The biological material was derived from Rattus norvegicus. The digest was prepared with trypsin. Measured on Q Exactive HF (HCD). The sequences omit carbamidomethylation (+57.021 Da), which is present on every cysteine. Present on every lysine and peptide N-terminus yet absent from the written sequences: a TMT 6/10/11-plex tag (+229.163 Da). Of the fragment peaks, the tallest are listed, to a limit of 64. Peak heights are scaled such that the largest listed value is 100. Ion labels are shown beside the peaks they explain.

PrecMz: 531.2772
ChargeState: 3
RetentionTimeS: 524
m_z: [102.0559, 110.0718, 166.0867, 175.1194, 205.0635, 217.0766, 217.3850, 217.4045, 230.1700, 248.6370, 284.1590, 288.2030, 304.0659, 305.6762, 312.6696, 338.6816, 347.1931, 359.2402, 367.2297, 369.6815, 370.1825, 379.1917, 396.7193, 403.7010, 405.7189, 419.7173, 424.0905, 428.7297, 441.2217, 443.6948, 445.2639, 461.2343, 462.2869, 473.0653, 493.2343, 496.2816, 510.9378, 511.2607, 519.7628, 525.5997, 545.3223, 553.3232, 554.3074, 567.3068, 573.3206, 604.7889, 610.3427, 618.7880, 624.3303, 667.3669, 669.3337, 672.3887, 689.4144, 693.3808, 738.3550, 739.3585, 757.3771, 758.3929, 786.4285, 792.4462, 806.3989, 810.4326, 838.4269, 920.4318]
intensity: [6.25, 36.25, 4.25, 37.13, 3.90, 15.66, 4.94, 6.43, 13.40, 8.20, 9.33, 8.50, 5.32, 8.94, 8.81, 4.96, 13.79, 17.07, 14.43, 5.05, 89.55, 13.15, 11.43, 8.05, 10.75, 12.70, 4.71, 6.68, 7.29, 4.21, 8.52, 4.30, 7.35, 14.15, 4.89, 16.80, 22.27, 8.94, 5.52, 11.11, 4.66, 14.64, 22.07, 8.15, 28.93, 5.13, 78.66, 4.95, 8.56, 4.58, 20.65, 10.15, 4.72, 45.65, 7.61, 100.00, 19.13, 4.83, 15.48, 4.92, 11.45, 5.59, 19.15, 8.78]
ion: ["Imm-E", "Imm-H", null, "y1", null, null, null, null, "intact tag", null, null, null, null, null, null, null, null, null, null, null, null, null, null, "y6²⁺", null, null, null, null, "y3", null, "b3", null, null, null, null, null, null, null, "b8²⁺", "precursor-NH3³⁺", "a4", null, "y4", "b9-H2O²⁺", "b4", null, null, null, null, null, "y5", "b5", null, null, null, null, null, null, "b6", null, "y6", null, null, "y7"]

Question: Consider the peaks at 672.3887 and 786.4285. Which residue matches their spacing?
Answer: The interval measures 114.0398 and matches asparagine (N), residue mass 114.0429.

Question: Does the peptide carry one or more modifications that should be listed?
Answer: No modification to report.

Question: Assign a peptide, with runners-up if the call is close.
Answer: TGGQVNHDLHER, probability 0.99
Probable co-eluting peptide: HEAGDVM[Oxidation]GGHAIR (3+), giving y2 288.20, y3 359.24, y5 553.32, y6 610.34, b4 624.33, b5 739.36, y7 757.38, b6 838.43